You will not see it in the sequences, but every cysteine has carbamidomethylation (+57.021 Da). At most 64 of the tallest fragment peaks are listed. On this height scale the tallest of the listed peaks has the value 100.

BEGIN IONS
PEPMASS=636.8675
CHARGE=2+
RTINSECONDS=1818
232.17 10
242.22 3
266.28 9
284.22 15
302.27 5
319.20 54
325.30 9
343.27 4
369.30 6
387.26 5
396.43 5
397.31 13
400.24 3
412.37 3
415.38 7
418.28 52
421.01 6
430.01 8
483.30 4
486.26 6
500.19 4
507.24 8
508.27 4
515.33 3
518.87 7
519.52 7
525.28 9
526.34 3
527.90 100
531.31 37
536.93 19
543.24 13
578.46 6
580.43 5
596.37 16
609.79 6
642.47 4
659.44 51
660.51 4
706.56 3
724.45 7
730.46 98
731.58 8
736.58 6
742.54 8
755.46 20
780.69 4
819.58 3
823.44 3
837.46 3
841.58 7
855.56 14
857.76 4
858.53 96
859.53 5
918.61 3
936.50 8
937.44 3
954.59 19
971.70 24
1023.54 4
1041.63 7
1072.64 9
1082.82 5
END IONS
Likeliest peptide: LSTLQAQIVSGR (prob. 99%)
PTMs: none; Chemical formula: C54H97N17O18; Share of listed intensity explained: 83%; Protein match: Bifunctional pilus assembly protein PilQ/type II secretion pathway protein D (pilQ, A0A5M3T0T7); Protein positions: 586-597; Termini: one end was not made by the enzyme; Residues the ladder does not order: G11-R12
Assignments:
y10-H2O++: 527.90
y7+: 730.46
y8+: 858.53
y3+: 319.20
y4+: 418.28
y6+: 659.44
y5+: 531.31
y9+: 971.70
b9+: 954.59
y10++: 536.93
b6-H2O+: 596.37
b3-H2O+: 284.22
b8+: 855.56
b5+: 543.24
b4-H2O+: 397.31
y2+: 232.17
y10+: 1072.64
b5-H2O+: 525.28
y8++: 430.01
b7+: 742.54
b9-H2O+: 936.50
y7+ iso1: 731.58
b7-H2O+: 724.45
b4+: 415.38
b10+: 1041.63
y8-NH3+: 841.58
a4+: 387.26
y11++: 580.43
y8+ iso1: 859.53
y6-NH3+: 642.47
y6+ iso1: 660.51
b10-H2O+: 1023.54
a5+: 515.33
b8-H2O+: 837.46
y4-H2O+: 400.24
b9-H2O+ iso1: 937.44

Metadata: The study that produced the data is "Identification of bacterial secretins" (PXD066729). Sample details: organism: Limnospira platensis (Arthrospira platensis); material: cell envelope. Cleaved with trypsin. Acquisition: CID on LTQ Orbitrap Elite. The fragment scans are low resolution (about ±0.5 m/z).